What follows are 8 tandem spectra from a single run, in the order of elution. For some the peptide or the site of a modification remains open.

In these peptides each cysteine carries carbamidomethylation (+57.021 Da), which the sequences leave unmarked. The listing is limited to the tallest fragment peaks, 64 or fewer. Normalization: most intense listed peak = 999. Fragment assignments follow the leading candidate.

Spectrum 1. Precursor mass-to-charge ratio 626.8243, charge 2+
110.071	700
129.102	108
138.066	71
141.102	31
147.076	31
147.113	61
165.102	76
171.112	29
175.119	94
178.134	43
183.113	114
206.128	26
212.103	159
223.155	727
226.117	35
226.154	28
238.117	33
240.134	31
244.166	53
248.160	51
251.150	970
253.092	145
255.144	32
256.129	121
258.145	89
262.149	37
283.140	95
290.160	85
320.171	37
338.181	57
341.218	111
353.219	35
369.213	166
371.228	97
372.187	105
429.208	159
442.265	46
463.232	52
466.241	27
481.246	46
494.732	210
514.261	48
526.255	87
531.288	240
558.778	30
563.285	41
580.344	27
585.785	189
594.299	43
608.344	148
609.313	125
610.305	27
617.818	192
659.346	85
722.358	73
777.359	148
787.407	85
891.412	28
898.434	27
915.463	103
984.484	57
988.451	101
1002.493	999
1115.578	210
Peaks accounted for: y_1 at 175.119 | y_2 at 262.149 | y_5 at 531.288 | y_6 at 659.346 | y_7 at 787.407 | y_8 at 915.463 | y_9 at 1002.493 | y_10 at 1115.578 | b_2 at 251.150 | b_3 at 338.181 | b_4 at 466.241 | b_5 at 594.299 | b_6 at 722.358 | y_5-NH3 at 514.261 | y_8-NH3 at 898.434 | y_9-H2O at 984.484 | b_3-H2O at 320.171 | a_2 at 223.155 | precursor-H2O++ at 617.818 | internal QP at 226.117 | H immonium at 110.071
Peptide: HLSQQQPATSR [high]
Mods: none

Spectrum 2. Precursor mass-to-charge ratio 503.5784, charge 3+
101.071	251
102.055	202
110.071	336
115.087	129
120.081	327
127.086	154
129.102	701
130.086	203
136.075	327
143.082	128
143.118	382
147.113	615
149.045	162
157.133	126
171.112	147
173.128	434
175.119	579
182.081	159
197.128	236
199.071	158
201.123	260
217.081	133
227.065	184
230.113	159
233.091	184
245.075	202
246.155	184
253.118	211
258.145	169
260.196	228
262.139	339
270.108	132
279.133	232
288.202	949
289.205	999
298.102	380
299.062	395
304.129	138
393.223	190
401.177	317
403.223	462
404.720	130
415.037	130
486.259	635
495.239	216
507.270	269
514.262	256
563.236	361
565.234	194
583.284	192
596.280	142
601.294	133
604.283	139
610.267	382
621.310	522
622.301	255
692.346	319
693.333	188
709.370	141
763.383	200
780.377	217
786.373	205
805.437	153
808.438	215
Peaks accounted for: y_1 at 147.113 | y_5 at 495.239 | y_6 at 610.267 | y_8 at 780.377 | b_3 at 401.177 | b_4 at 514.262 | b_5 at 601.294 | b_7 at 786.373 | y_1-H2O at 129.102 | y_1-NH3 at 130.086 | b_5-H2O at 583.284 | Q immonium at 101.071 | E immonium at 102.055
Peptide: RDEISQGIDSSSSK [high]
Mods: none
Probably co-isolated: EDAANNFAR/2 at m/z 504.23, with y_1 at 175.119 | b_2 at 245.075 | y_2 at 246.155 | y_3 at 393.223 | y_4 at 507.270 | y_5 at 621.310 | y_6 at 692.346 | y_7 at 763.383

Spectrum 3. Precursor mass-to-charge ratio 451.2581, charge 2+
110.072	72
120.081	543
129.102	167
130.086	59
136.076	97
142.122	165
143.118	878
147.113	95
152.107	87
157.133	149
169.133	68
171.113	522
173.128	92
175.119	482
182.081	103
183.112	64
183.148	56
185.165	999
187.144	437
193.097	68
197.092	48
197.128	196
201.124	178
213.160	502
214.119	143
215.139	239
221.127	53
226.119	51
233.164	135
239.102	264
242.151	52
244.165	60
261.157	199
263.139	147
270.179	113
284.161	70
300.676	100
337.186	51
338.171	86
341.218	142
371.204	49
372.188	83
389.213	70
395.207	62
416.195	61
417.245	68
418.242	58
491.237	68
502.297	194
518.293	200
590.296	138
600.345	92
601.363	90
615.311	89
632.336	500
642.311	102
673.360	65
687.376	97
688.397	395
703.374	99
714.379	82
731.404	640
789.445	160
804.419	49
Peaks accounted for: y_1 at 175.119 | y_3 at 417.245 | y_4 at 518.293 | y_5 at 632.336 | y_6 at 731.404 | b_2 at 171.113 | b_3 at 270.179 | y_5-NH3 at 615.311 | y_6-NH3 at 714.379 | a_2 at 143.118
Peptide: AVVNTLER [high]
Mods: none

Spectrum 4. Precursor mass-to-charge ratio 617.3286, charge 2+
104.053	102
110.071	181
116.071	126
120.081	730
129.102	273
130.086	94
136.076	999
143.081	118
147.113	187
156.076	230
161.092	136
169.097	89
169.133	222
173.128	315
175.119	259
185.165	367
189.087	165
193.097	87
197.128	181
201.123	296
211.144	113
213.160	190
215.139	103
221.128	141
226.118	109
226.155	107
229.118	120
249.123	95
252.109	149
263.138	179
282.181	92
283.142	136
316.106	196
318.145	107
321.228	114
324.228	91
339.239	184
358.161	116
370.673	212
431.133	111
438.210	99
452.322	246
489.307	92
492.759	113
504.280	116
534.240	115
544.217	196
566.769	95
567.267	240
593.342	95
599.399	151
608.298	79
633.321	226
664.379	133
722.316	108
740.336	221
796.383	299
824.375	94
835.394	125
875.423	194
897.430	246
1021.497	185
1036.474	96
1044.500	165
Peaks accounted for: y_1 at 147.113 | y_6 at 722.316 | y_7 at 835.394 | y_9 at 1021.497 | b_2 at 213.160 | y_1-H2O at 129.102 | y_1-NH3 at 130.086 | b_3-H2O at 282.181 | a_2 at 185.165
Peptide: VLSVLNEATCK [fairly high]
Mods: only the fixed ones
Probably co-isolated: STFTYEELSR/2 at m/z 616.79, with y_1 at 175.119 | b_2 at 189.087 | y_4 at 504.280 | y_5 at 633.321 | y_6 at 796.383 | y_7 at 897.430 | y_8 at 1044.500

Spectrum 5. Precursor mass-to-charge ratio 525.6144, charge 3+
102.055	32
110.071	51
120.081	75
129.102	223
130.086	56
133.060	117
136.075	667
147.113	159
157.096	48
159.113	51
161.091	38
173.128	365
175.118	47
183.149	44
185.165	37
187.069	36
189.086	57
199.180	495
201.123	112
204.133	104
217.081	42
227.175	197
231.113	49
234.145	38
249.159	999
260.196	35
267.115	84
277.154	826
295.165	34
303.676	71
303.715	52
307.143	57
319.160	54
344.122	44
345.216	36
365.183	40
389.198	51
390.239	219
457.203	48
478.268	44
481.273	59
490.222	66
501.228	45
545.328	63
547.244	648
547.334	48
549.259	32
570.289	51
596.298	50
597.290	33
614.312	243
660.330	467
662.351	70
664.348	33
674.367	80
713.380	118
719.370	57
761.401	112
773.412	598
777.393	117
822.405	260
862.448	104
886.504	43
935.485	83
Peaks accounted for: y_1 at 147.113 | y_2 at 260.196 | y_5 at 545.328 | y_6 at 674.367 | y_7 at 761.401 | y_8 at 862.448 | b_5 at 501.228 | b_6 at 614.312 | b_7 at 713.380 | y_1-H2O at 129.102 | y_1-NH3 at 130.086 | b_6-H2O at 596.298 | b_6-NH3 at 597.290 | E immonium at 102.055
Peptide: KGEEGLVTSEGDLIK [fairly high]
Mods: none
Probably co-isolated: YLLLGGNDGK/2 at m/z 525.29, with y_2 at 204.133 | b_2 at 277.154 | y_3 at 319.160 | b_3 at 390.239 | y_5 at 490.222 | y_6 at 547.244 | y_7 at 660.330 | y_8 at 773.412

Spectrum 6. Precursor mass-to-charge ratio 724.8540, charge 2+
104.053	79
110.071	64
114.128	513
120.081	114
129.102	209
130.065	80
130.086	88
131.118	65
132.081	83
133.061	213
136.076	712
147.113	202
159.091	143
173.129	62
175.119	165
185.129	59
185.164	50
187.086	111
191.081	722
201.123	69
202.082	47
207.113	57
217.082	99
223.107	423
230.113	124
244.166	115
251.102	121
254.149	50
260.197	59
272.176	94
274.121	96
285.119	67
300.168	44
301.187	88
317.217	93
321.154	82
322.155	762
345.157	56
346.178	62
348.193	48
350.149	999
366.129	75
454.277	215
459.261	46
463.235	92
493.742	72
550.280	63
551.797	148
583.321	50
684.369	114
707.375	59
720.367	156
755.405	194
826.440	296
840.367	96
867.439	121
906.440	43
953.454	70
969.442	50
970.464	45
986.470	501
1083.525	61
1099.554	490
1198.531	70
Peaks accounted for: y_1 at 147.113 | y_2 at 260.197 | y_3 at 317.217 | y_4 at 454.277 | y_5 at 583.321 | y_6 at 684.369 | y_7 at 755.405 | y_8 at 826.440 | y_9 at 986.470 | y_9++ at 493.742 | y_10 at 1099.554 | y_10++ at 550.280 | b_2 at 350.149 | b_3 at 463.235 | y_1-H2O at 129.102 | y_1-NH3 at 130.086 | y_9-NH3 at 969.442 | a_2 at 322.155 | internal WL-CO at 272.176 | internal LC at 274.121 | internal WL at 300.168 | internal LCA at 345.157 | H immonium at 110.071 | Y immonium at 136.076 | W immonium at 159.091
Peptide: YWLCAATEHGIK [high]
Mods: only the fixed ones

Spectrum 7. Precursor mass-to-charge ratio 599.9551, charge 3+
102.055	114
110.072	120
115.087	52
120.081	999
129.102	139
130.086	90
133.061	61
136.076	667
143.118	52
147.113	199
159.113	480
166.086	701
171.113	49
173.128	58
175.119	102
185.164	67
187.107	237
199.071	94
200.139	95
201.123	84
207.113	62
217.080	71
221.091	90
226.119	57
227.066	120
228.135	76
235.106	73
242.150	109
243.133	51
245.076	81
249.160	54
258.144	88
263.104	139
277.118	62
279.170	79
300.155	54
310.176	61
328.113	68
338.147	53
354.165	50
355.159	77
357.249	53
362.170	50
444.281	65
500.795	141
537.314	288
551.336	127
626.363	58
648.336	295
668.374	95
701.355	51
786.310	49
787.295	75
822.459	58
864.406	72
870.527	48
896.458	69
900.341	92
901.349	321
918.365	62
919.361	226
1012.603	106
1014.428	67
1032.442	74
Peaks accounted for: y_1 at 147.113 | y_5 at 648.336 | y_1-H2O at 129.102 | y_1-NH3 at 130.086 | b_3-H2O at 354.165 | a_1 at 102.055 | internal LEG at 300.155 | internal PEQ at 355.159 | F immonium at 120.081 | Y immonium at 136.076
Peptide: EELEGLTTNYPEQFK [low]

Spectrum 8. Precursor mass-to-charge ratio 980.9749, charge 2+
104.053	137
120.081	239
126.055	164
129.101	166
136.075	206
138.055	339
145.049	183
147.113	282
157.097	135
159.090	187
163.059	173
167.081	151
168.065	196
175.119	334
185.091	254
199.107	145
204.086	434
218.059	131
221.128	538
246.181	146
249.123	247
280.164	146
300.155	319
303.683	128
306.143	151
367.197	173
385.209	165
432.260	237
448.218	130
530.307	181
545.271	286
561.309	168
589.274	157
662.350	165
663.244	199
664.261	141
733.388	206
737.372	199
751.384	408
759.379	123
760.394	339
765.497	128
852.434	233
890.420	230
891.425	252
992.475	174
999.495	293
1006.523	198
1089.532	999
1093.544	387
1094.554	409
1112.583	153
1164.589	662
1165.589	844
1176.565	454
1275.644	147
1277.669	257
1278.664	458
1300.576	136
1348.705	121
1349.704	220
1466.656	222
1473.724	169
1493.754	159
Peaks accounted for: y_1 at 175.119 | y_7 at 751.384 | y_8 at 852.434 | y_9 at 999.495 | y_10 at 1112.583 | y_11 at 1275.644 | b_3 at 300.155 | F immonium at 120.081 | Y immonium at 136.075
Peptide: ADLVDGDYLFTPAGDVHR [fairly high]
Mods: none

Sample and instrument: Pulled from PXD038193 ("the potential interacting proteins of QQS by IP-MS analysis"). Origin (species): Arabidopsis thaliana. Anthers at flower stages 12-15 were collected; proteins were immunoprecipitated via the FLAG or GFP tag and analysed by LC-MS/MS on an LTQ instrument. The protease used was trypsin. Instrument: LTQ (fragmentation by HCD).